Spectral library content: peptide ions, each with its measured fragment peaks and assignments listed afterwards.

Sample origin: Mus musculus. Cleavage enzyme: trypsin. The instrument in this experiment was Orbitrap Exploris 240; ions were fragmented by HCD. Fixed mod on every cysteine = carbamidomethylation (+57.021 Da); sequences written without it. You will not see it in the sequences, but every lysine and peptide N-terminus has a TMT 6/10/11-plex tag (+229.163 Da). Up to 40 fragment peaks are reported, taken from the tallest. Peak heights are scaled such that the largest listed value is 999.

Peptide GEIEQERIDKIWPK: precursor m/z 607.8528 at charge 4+
110.070 298
120.079 96
136.074 110
159.089 221 imm W
230.166 701 intact tag
248.176 233
376.270 283 y1
416.227 198 b2
473.321 999 y2
505.316 73 y8+++
529.310 226 b3
536.276 118 b7++
552.974 91 b10+++
565.370 302 y5++
581.337 106
586.366 70 int. IDK
591.012 127 y10+++
643.360 119
650.330 436 b9++
652.695 94 b12+++
658.350 293 b4
659.397 217 y3
672.057 98
679.419 101 y7++
691.380 69
750.392 74
752.082 108
757.423 275
757.757 847
786.408 136 b5
887.476 73
900.976 70
915.448 81 b6
1048.564 96
1054.523 68 b7-NH3
1056.574 133
1057.569 179
1059.576 157
1060.577 211
1142.531 70
Confidence: 0.99

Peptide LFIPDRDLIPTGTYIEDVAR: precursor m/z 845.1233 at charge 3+
120.079 188 imm F
136.074 324 imm Y
158.090 127 y1-NH3
175.116 606 y1
229.126 137 y2-NH3
230.166 640 intact tag
315.254 196 a1
343.249 363 b1
345.219 877 y3
352.156 111
460.244 229 y4
467.181 212
490.315 494 b2
507.810 105
543.803 600 b7++
575.403 104 a3
586.346 117
589.285 103 y5
600.344 208 b8++
603.397 713 b3
642.887 240
656.884 238 b9++
815.473 239 b5
825.960 108 b13-H2O++
834.965 229 b13++
859.941 294 y15++
877.379 122
916.498 146 b14++
966.478 204 y8
1023.491 222 y9
1069.570 396 b7-NH3
1095.068 132 b17++
1095.571 201 b17++ 13C
1124.538 166 y10
1188.614 279
1204.569 104 y11-NH3
1221.590 999 y11
1284.766 126 a9
1312.760 116 b9
1447.755 145 y13
Confidence: 0.99